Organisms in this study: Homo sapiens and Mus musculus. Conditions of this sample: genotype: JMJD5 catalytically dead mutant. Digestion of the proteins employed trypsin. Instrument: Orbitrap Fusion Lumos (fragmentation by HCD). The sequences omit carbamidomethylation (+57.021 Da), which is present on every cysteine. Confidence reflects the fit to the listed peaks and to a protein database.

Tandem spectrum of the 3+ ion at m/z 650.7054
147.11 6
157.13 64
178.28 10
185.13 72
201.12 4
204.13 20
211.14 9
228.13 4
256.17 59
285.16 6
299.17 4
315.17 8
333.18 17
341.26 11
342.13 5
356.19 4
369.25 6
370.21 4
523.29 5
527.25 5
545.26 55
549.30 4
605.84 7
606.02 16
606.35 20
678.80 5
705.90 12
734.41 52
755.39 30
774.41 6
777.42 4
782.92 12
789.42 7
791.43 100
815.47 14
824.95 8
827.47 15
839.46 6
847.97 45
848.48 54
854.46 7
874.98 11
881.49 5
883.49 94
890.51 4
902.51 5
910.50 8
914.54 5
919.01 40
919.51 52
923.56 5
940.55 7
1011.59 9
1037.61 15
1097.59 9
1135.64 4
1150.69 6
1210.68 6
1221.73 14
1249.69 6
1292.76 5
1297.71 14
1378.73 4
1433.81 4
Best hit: LAALNGLSLSRVPLPDEGK
Confidence in the match: secure, 99%
Modified residues: none | Molecular formula: C86H148N24O27 | Mass error: -0.1 ppm | Bond coverage: 17 of 18 | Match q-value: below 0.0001 | From protein: Tyrosine-protein phosphatase non-receptor type 21 (PTPN21, Q16825) | Location: 854-872 | Protein's organism: Homo sapiens
What each peak is:
147.11: y1
157.13: a2
185.13: b2
201.12: internal LS
204.13: y2
211.14: internal PL
228.13: internal LN
256.17: b3
285.16: internal LNG
299.17: internal ALN
315.17: y3-H2O
333.18: y3
341.26: a4
342.13: internal PDE
356.19: internal ALNG
369.25: b4
370.21: internal AALN
523.29: b6-NH3
527.25: y5-H2O
545.26: y5
549.30: y10^2
605.84: y11^2
705.90: y13^2
734.41: y14^2
755.39: y7
782.92: y15-NH3^2
791.43: y15^2
839.46: y16-NH3^2
847.97: y16^2
848.48: y16^2 isotope
854.46: y8
874.98: y17-NH3^2
883.49: y17^2
902.51: b18^2
910.50: y18-NH3^2
919.01: y18^2
919.51: y18^2 isotope
940.55: b10
1097.59: y10
1210.68: y11
1292.76: b13
1297.71: y12